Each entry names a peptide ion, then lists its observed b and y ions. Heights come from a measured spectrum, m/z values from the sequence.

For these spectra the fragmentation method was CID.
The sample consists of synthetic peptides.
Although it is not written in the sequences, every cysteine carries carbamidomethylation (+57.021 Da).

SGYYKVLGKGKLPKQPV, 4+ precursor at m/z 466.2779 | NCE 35
m=145.061;h=5 [b2]
m=215.139;h=27 [y2]
m=236.150;h=1 [y4++]
m=270.513;h=1 [y7+++]
m=284.676;h=25 [y5++]
m=300.145;h=2 [b5++]
m=308.124;h=10 [b3]
m=332.218;h=1 [y9+++]
m=341.218;h=9 [y6++]
m=343.198;h=5 [y3]
m=349.679;h=4 [b6++]
m=351.226;h=4 [y10+++]
m=351.862;h=1 [b10+++]
m=388.920;h=6 [y11+++]
m=394.561;h=3 [b11+++]
m=405.266;h=2 [y7++]
m=406.221;h=3 [b7++]
m=421.943;h=8 [y12+++]
m=432.255;h=19 [b12+++]
m=433.777;h=13 [y8++]
m=434.732;h=6 [b8++]
m=471.187;h=4 [b4]
m=471.293;h=4 [y4]
m=497.824;h=5 [y9++]
m=498.779;h=1 [b9++]
m=507.305;h=25 [b14+++]
m=518.996;h=84 [y14+++]
m=526.335;h=41 [y10++]
m=527.290;h=6 [b10++]
m=549.991;h=100 [b15+++]
m=568.345;h=45 [y5]
m=573.350;h=51 [y15+++]
m=582.877;h=77 [y11++]
m=591.338;h=27 [b11++]
m=592.357;h=85 [y16+++]
m=599.282;h=8 [b5]
m=632.411;h=24 [y12++]
m=647.880;h=11 [b12++]
m=681.429;h=5 [y6]
m=696.406;h=9 [b13++]
m=696.458;h=9 [y13++]
m=698.351;h=14 [b6]
m=760.453;h=5 [b14++]
m=809.524;h=1 [y7]
m=811.435;h=5 [b7]
m=824.483;h=4 [b15++]
m=859.522;h=1 [y15++]
m=866.546;h=1 [y8]
m=868.456;h=2 [b8]
m=996.551;h=1 [b9]
m=1051.662;h=1 [y10]

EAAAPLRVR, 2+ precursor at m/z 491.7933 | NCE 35
m=175.119;h=37 [y1]
m=201.087;h=11 [b2]
m=272.124;h=23 [b3]
m=272.190;h=23 [y4++]
m=274.187;h=20 [y2]
m=320.716;h=21 [y5++]
m=343.161;h=7 [b4]
m=355.203;h=8 [b7++]
m=356.235;h=19 [y6++]
m=427.272;h=100 [y8++]
m=430.288;h=16 [y3]
m=440.214;h=13 [b5]
m=543.373;h=5 [y4]
m=553.298;h=11 [b6]
m=640.425;h=29 [y5]
m=709.399;h=10 [b7]
m=711.462;h=8 [y6]
m=782.500;h=4 [y7]
m=808.468;h=26 [b8]
m=853.537;h=2 [y8]

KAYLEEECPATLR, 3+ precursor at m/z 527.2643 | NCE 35
m=175.119;h=1 [y1]
m=182.105;h=1 [b3++]
m=195.129;h=1 [y3++]
m=200.139;h=1 [b2]
m=279.174;h=44 [y5++]
m=288.203;h=3 [y2]
m=303.168;h=1 [b5++]
m=359.189;h=19 [y6++]
m=363.203;h=2 [b3]
m=367.690;h=1 [b6++]
m=389.251;h=10 [y3]
m=423.711;h=4 [y7++]
m=432.211;h=9 [b7++]
m=460.288;h=9 [y4]
m=476.287;h=7 [b4]
m=488.232;h=5 [y8++]
m=512.226;h=77 [b8++]
m=552.753;h=2 [y9++]
m=557.341;h=100 [y5]
m=560.753;h=4 [b9++]
m=596.271;h=4 [b10++]
m=605.329;h=9 [b5]
m=609.295;h=2 [y10++]
m=646.795;h=3 [b11++]
m=690.827;h=2 [y11++]
m=703.337;h=1 [b12++]
m=717.371;h=9 [y6]
m=726.345;h=2 [y12++]
m=734.372;h=6 [b6]
m=846.414;h=1 [y7]
m=863.415;h=12 [b7]
m=975.456;h=1 [y8]
m=1023.445;h=16 [b8]
m=1104.499;h=1 [y9]
m=1191.535;h=1 [b10]

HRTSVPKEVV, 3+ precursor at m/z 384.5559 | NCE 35
m=118.086;h=7 [y1]
m=147.587;h=2 [b2++]
m=198.111;h=2 [b3++]
m=217.155;h=9 [y2]
m=241.627;h=10 [b4++]
m=286.176;h=21 [y5++]
m=291.161;h=40 [b5++]
m=294.167;h=3 [b2]
m=335.710;h=3 [y6++]
m=339.688;h=21 [b6++]
m=403.735;h=29 [b7++]
m=468.257;h=41 [b8++]
m=474.292;h=2 [y4]
m=482.247;h=12 [b4]
m=507.801;h=2 [y9++]
m=517.791;h=100 [b9++]
m=571.345;h=47 [y5]
m=581.315;h=41 [b5]
m=670.413;h=1 [y6]
m=678.368;h=1 [b6]
m=757.445;h=1 [y7]
m=806.463;h=1 [b7]
m=858.493;h=1 [y8]
m=935.506;h=1 [b8]

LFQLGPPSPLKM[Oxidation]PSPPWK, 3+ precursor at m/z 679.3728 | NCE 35
m=215.626;h=1 [y3++]
m=261.160;h=4 [b2]
m=264.152;h=1 [y4++]
m=333.192;h=1 [y2]
m=356.195;h=1 [y6++]
m=389.218;h=14 [b3]
m=429.713;h=2 [y7++]
m=430.245;h=2 [y3]
m=493.760;h=2 [y8++]
m=502.302;h=10 [b4]
m=527.298;h=3 [y4]
m=550.302;h=1 [y9++]
m=559.324;h=11 [b5]
m=589.850;h=1 [b11++]
m=598.828;h=6 [y10++]
m=614.330;h=3 [y5]
m=663.368;h=8 [b12++]
m=690.871;h=1 [y12++]
m=711.382;h=7 [y6]
m=739.397;h=72 [y13++]
m=753.429;h=1 [b7]
m=755.410;h=2 [b14++]
m=767.908;h=100 [y14++]
m=824.450;h=47 [y15++]
m=840.461;h=3 [b8]
m=852.463;h=1 [b16++]
m=858.418;h=4 [y7]
m=888.479;h=39 [y16++]
m=937.514;h=1 [b9]
m=945.503;h=2 [b17++]
m=962.013;h=2 [y17++]
m=986.513;h=1 [y8]
m=1050.598;h=1 [b10]
m=1099.597;h=1 [y9]
m=1178.693;h=1 [b11]
m=1196.650;h=1 [y10]
m=1283.682;h=1 [y11]
m=1325.729;h=1 [b12]
m=1380.734;h=1 [y12]
m=1534.809;h=1 [y14]

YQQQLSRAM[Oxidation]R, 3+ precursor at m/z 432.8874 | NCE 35
m=175.119;h=1 [y1]
m=197.099;h=1 [y3++]
m=275.150;h=5 [y4++]
m=292.129;h=14 [b2]
m=318.666;h=3 [y5++]
m=322.154;h=1 [y2]
m=375.208;h=2 [y6++]
m=393.191;h=1 [y3]
m=420.188;h=1 [b3]
m=439.237;h=3 [y7++]
m=452.735;h=1 [b7++]
m=488.254;h=1 [b8++]
m=503.267;h=100 [y8++]
m=548.246;h=1 [b4]
m=561.772;h=1 [b9++]
m=567.296;h=9 [y9++]
m=636.325;h=1 [y5]
m=661.330;h=1 [b5]
m=748.362;h=1 [b6]
m=749.409;h=1 [y6]
m=975.501;h=1 [b8]

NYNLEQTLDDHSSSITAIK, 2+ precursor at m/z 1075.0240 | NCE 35
m=331.234;h=5 [y3]
m=392.156;h=15 [b3]
m=432.282;h=22 [y4]
m=472.264;h=2 [y9++]
m=505.241;h=18 [b4]
m=545.366;h=7 [y5]
m=587.291;h=2 [y11++]
m=632.398;h=14 [y6]
m=634.283;h=18 [b5]
m=672.297;h=2 [b11++]
m=694.357;h=1 [y13++]
m=719.430;h=19 [y7]
m=758.386;h=7 [y14++]
m=759.329;h=3 [b13++]
m=762.342;h=11 [b6]
m=806.462;h=43 [y8]
m=822.907;h=16 [y15++]
m=859.387;h=4 [b15++]
m=863.389;h=14 [b7]
m=879.449;h=47 [y16++]
m=909.911;h=17 [b16++]
m=936.471;h=100 [y17++]
m=943.521;h=79 [y9]
m=945.429;h=22 [b17++]
m=976.473;h=15 [b8]
m=1001.971;h=29 [b18++]
m=1018.003;h=23 [y18++]
m=1058.548;h=95 [y10]
m=1091.500;h=7 [b9]
m=1173.575;h=100 [y11]
m=1206.527;h=19 [b10]
m=1286.659;h=63 [y12]
m=1343.586;h=29 [b11]
m=1387.706;h=85 [y13]
m=1430.618;h=17 [b12]
m=1515.765;h=38 [y14]
m=1517.650;h=9 [b13]
m=1604.682;h=7 [b14]
m=1644.807;h=37 [y15]
m=1717.766;h=16 [b15]
m=1757.892;h=9 [y16]
m=1818.814;h=10 [b16]
m=1871.935;h=8 [y17]
m=1889.851;h=13 [b17]

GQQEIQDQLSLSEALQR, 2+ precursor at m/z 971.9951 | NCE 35
m=303.178;h=6 [y2]
m=314.146;h=2 [b3]
m=416.262;h=13 [y3]
m=443.188;h=6 [b4]
m=452.248;h=1 [y8++]
m=487.299;h=24 [y4]
m=556.273;h=14 [b5]
m=616.341;h=27 [y5]
m=684.331;h=8 [b6]
m=694.362;h=1 [y12++]
m=703.373;h=100 [y6]
m=750.904;h=1 [y13++]
m=799.358;h=12 [b7]
m=815.426;h=1 [y14++]
m=816.457;h=32 [y7]
m=879.455;h=20 [y15++]
m=903.489;h=90 [y8]
m=927.417;h=14 [b8]
m=943.484;h=1 [y16++]
m=1016.573;h=35 [y9]
m=1040.501;h=38 [b9]
m=1127.533;h=15 [b10]
m=1144.632;h=23 [y10]
m=1240.617;h=29 [b11]
m=1259.659;h=41 [y11]
m=1327.649;h=11 [b12]
m=1387.718;h=45 [y12]
m=1456.691;h=9 [b13]
m=1500.802;h=14 [y13]
m=1527.729;h=10 [b14]
m=1629.844;h=6 [y14]
m=1640.813;h=12 [b15]
m=1757.903;h=1 [y15]
m=1768.871;h=8 [b16]

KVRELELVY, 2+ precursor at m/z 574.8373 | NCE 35
m=182.081;h=2 [y1]
m=228.171;h=1 [b2]
m=257.161;h=1 [b4++]
m=281.150;h=3 [y2]
m=313.703;h=1 [b5++]
m=378.224;h=3 [b6++]
m=384.272;h=1 [b3]
m=394.234;h=1 [y3]
m=434.766;h=14 [b7++]
m=484.300;h=100 [b8++]
m=513.314;h=1 [b4]
m=523.276;h=1 [y4]
m=626.398;h=2 [b5]
m=636.360;h=1 [y5]
m=755.441;h=5 [b6]
m=765.403;h=1 [y6]
m=868.525;h=9 [b7]
m=921.504;h=1 [y7]
m=967.594;h=5 [b8]
m=1020.572;h=1 [y8]

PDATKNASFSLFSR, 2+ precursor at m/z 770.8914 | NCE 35
m=262.151;h=3 [y2]
m=284.124;h=6 [b3]
m=385.172;h=12 [b4]
m=393.193;h=1 [b8++]
m=409.219;h=8 [y3]
m=457.740;h=1 [y8++]
m=510.243;h=1 [b10++]
m=513.267;h=13 [b5]
m=522.303;h=5 [y4]
m=578.809;h=11 [y10++]
m=609.336;h=27 [y5]
m=627.310;h=6 [b6]
m=629.333;h=9 [y11++]
m=640.320;h=1 [b12++]
m=664.852;h=86 [y12++]
m=683.836;h=1 [b13++]
m=698.347;h=12 [b7]
m=722.365;h=17 [y13++]
m=756.404;h=15 [y6]
m=785.379;h=3 [b8]
m=843.436;h=42 [y7]
m=914.473;h=47 [y8]
m=932.447;h=5 [b9]
m=1019.479;h=3 [b10]
m=1028.516;h=100 [y9]
m=1132.563;h=5 [b11]
m=1156.611;h=21 [y10]
m=1257.659;h=9 [y11]
m=1279.632;h=4 [b12]
m=1328.696;h=3 [y12]
m=1366.664;h=2 [b13]
m=1443.723;h=1 [y13]

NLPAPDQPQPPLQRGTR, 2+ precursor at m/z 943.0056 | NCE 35
m=276.167;h=1 [y2]
m=325.187;h=1 [b3]
m=333.188;h=2 [y3]
m=396.224;h=1 [b4]
m=462.772;h=2 [y8++]
m=489.289;h=1 [y4]
m=493.277;h=1 [b5]
m=526.802;h=2 [y9++]
m=575.328;h=4 [y10++]
m=608.304;h=4 [b6]
m=617.348;h=4 [y5]
m=639.357;h=100 [y11++]
m=730.432;h=1 [y6]
m=745.397;h=8 [y13++]
m=780.916;h=1 [y14++]
m=805.426;h=1 [b15++]
m=827.485;h=2 [y7]
m=829.442;h=19 [y15++]
m=833.415;h=1 [b8]
m=885.984;h=6 [y16++]
m=924.537;h=39 [y8]
m=961.474;h=1 [b9]
m=1052.596;h=2 [y9]
m=1058.526;h=1 [b10]
m=1149.649;h=4 [y10]
m=1155.579;h=1 [b11]
m=1268.663;h=1 [b12]
m=1277.707;h=6 [y11]
m=1392.734;h=1 [y12]
m=1396.722;h=1 [b13]
m=1489.787;h=1 [y13]
m=1552.823;h=2 [b14]
m=1560.824;h=1 [y14]
m=1609.844;h=1 [b15]
m=1657.877;h=1 [y15]
m=1710.892;h=2 [b16]

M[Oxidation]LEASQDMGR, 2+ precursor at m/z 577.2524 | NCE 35
m=175.119;h=5 [y1]
m=232.140;h=9 [y2]
m=261.127;h=37 [b2]
m=303.637;h=2 [y5++]
m=347.153;h=78 [y6++]
m=363.181;h=24 [y3]
m=390.169;h=47 [b3]
m=447.193;h=40 [y8++]
m=461.206;h=47 [b4]
m=478.208;h=52 [y4]
m=548.238;h=20 [b5]
m=606.266;h=20 [y5]
m=676.297;h=8 [b6]
m=693.298;h=100 [y6]
m=764.336;h=90 [y7]
m=791.324;h=11 [b7]
m=893.378;h=79 [y8]
m=922.365;h=8 [b8]
m=979.386;h=5 [b9]
m=1006.462;h=16 [y9]

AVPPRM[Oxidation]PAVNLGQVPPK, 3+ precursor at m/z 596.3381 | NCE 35
m=171.113;h=1 [b2]
m=220.647;h=1 [y4++]
m=244.166;h=2 [y2]
m=261.163;h=2 [b5++]
m=268.166;h=1 [b3]
m=313.187;h=1 [y6++]
m=341.218;h=9 [y3]
m=365.218;h=1 [b4]
m=383.207;h=1 [b7++]
m=418.726;h=4 [b8++]
m=426.751;h=2 [y8++]
m=440.287;h=4 [y4]
m=468.260;h=7 [b9++]
m=476.285;h=2 [y9++]
m=511.803;h=3 [y10++]
m=521.319;h=4 [b5]
m=560.330;h=6 [y11++]
m=568.345;h=15 [y5]
m=581.824;h=7 [b11++]
m=610.334;h=2 [b12++]
m=625.367;h=6 [y6]
m=633.847;h=1 [y12++]
m=668.355;h=1 [b6]
m=674.364;h=2 [b13++]
m=711.898;h=1 [y13++]
m=723.898;h=10 [b14++]
m=738.451;h=3 [y7]
m=760.424;h=10 [y14++]
m=765.408;h=3 [b7]
m=772.424;h=8 [b15++]
m=808.951;h=100 [y15++]
m=820.951;h=4 [b16++]
m=836.445;h=3 [b8]
m=852.494;h=5 [y8]
m=858.485;h=1 [y16++]
m=935.513;h=2 [b9]
m=951.562;h=2 [y9]
m=1022.599;h=1 [y10]
m=1119.652;h=1 [y11]
m=1219.662;h=1 [b12]
m=1347.720;h=1 [b13]

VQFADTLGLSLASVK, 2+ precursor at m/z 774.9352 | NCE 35
m=228.134;h=10 [b2]
m=246.181;h=2 [y2]
m=333.213;h=21 [y3]
m=359.229;h=1 [y7++]
m=375.203;h=14 [b3]
m=404.250;h=13 [y4]
m=444.282;h=2 [y9++]
m=446.240;h=7 [b4]
m=517.334;h=18 [y5]
m=552.319;h=1 [y11++]
m=561.267;h=12 [b5]
m=604.366;h=65 [y6]
m=661.372;h=10 [y13++]
m=662.314;h=11 [b6]
m=717.451;h=25 [y7]
m=725.401;h=8 [y14++]
m=774.472;h=1 [y8]
m=775.398;h=1 [b7]
m=832.420;h=11 [b8]
m=887.556;h=29 [y9]
m=945.504;h=32 [b9]
m=988.604;h=27 [y10]
m=1032.536;h=8 [b10]
m=1103.631;h=37 [y11]
m=1145.620;h=4 [b11]
m=1174.668;h=38 [y12]
m=1216.657;h=20 [b12]
m=1303.689;h=11 [b13]
m=1321.736;h=100 [y13]
m=1402.758;h=3 [b14]